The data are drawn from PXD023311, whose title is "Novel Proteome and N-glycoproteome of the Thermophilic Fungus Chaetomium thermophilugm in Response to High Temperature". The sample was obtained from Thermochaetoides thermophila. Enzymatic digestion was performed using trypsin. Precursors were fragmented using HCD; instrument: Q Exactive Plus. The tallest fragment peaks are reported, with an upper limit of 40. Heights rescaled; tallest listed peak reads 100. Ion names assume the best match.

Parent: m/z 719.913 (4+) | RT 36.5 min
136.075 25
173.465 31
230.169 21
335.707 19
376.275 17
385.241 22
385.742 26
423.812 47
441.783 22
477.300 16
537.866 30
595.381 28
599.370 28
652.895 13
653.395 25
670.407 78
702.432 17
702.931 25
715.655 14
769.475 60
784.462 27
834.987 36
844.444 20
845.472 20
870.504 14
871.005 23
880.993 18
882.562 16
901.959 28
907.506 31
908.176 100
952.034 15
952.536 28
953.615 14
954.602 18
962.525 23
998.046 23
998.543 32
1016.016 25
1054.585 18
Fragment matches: no ion series assigned
Top candidate: unassigned
Neutral mass: 2875.623 Da